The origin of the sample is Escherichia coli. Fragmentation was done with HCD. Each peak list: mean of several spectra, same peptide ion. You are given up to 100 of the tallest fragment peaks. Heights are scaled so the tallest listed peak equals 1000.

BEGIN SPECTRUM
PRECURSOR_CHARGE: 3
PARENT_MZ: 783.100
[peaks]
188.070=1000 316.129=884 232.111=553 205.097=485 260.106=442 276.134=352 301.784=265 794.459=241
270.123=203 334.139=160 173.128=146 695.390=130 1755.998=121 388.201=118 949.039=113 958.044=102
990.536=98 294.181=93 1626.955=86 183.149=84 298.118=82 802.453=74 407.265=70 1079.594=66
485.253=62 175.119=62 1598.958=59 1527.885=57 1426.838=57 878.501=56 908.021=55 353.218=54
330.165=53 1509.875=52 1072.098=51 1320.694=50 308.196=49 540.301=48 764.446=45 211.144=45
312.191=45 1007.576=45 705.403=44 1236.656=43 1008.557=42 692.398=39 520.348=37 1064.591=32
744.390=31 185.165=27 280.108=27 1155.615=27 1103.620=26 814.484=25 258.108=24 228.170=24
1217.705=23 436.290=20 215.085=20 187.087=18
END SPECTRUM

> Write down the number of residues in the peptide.
21 residues.

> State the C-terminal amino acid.
It is tryptophan (W).

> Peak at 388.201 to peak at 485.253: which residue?
Difference 97.052, in line with proline (P) (residue mass 97.053).

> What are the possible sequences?
C(cam)VKPPIVIGDISRPAPITVEW [near certain, 99%]

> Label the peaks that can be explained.
y2-H2O 316.129, a2 232.111, y1 205.097, b2 260.106, b7 794.459, y2 334.139, b6 695.390, b3 388.201, b18-H2O(2+) 949.039, b18(2+) 958.044, int. PIT-H2O 294.181, int. PI-CO 183.149, b15(2+) 802.453, int. PPIV 407.265, b10 1079.594, b4 485.253, int. TVE 330.165, b20(2+) 1072.098, int. PPI 308.196, b10(2+) 540.301, int. PI 211.144, int. PIT 312.191, b19(2+) 1007.576, int. PPIVI 520.348, y6 744.390, y10 1155.615, int. VK 228.170, int. KPPI 436.290, y1-H2O 187.087

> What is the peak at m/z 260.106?
The signal at m/z 260.106 corresponds to b2, namely the first 2 residues (CV), charge 1+.

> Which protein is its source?
5-methyltetrahydropteroyltriglutamate--homocysteine methyltransferase (metE, P25665), residues 516 to 536.

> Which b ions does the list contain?
b2, b3, b4, b6, b7, b10, b15, b18, b19 and b20.

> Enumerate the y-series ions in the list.
y1, y2, y6 and y10.